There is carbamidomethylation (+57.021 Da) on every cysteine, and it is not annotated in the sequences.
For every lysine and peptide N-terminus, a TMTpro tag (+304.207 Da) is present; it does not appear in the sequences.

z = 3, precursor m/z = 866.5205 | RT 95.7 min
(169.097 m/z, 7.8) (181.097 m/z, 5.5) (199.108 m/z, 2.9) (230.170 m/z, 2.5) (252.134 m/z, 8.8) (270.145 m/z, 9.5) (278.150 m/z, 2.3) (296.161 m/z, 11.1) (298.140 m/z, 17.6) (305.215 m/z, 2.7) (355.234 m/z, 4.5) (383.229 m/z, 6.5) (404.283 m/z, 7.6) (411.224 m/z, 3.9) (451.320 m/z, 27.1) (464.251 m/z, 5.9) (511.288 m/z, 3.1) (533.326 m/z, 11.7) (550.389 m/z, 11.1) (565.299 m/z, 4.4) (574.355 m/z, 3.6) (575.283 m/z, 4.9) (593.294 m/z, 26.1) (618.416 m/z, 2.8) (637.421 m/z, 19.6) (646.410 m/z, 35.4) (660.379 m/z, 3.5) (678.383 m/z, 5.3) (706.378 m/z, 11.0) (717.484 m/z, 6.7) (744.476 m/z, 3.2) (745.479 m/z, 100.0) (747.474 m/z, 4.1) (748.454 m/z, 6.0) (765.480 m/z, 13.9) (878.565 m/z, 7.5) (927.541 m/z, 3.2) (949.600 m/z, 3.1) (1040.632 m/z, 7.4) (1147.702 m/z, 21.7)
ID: VELVPPTPAEIPTAIQSVK (99%)
PTMs: only the fixed ones | Elemental formula: C107[13C]14H203N23[15N]4O34 | Precursor mass error: +2.3 ppm | Intensity explained: 90% | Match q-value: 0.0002 | Protein match: ATP synthase F(0) complex subunit g, mitochondrial (Atp5mg, Q9CPQ8)
Assignments: 169.097 [int(PA)]; 181.097 [int(PT-H2O)]; 199.108 [int(PT)]; 252.134 [int(TPA-H2O)]; 270.145 [int(TPA)]; 278.150 [int(PPT-H2O)]; 296.161 [int(PPT)]; 298.140 [int(PAE)]; 305.215 [whole tag]; 383.229 [int(IPTA)]; 404.283 [b1]; 411.224 [int(PAEI)]; 451.320 [y1]; 464.251 [int(PPTPA)]; 511.288 [int(PTAIQ)]; 533.326 [b2]; 550.389 [y2]; 574.355 [y8++]; 593.294 [int(PPTPAE)]; 618.416 [a3]; 637.421 [y3]; 646.410 [b3]; 717.484 [a4]; 745.479 [b4]; 747.474 [y4-H2O]; 748.454 [y4-NH3]; 765.480 [y4]; 878.565 [y5]; 949.600 [y6]; 1040.632 [b7]; 1147.702 [y8]

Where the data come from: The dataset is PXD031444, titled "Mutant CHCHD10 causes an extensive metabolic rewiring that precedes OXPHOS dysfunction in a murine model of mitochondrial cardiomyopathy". Source species: Mus musculus. Experimental condition: material: heart. Protease for the digest: trypsin. Instrument: Orbitrap Fusion Lumos, HCD.